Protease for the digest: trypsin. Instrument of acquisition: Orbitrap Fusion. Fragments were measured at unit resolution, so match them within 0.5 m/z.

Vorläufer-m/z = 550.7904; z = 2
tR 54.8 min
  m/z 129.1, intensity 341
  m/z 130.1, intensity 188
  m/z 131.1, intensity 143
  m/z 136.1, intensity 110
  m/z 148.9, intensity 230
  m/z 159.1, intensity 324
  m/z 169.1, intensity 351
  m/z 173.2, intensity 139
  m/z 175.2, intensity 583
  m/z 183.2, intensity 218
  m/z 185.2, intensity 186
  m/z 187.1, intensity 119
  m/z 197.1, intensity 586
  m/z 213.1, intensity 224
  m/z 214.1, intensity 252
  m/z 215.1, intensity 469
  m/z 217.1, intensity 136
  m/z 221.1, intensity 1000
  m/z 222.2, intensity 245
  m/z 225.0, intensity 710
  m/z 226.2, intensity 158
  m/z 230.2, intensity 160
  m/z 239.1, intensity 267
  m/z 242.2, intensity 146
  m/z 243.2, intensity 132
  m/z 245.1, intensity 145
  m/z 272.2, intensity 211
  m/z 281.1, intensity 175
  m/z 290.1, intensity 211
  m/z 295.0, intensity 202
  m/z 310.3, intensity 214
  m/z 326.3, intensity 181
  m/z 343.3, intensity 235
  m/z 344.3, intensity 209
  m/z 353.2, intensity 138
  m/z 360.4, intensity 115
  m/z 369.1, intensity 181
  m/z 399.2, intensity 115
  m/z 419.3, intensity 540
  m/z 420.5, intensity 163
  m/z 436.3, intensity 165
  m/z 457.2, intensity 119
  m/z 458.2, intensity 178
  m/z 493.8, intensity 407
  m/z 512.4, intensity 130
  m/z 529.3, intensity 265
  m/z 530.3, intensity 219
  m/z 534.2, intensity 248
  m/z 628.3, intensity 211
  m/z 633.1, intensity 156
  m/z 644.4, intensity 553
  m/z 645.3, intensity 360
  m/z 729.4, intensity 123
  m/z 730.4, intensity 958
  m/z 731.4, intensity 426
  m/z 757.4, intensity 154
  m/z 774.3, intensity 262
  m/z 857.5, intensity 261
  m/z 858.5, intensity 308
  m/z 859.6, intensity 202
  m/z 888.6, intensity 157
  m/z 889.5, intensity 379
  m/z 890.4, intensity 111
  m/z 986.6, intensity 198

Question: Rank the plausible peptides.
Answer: FPVLPAADDR (very strong)

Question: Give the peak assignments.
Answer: 175.2 (y1) | 290.1 (y2) | 644.4 (y6) | 757.4 (y7) | 245.1 (b2) | 457.2 (b4) | 272.2 (y2-H2O) | 458.2 (y4-H2O) | 326.3 (b3-H2O) | 217.1 (a2)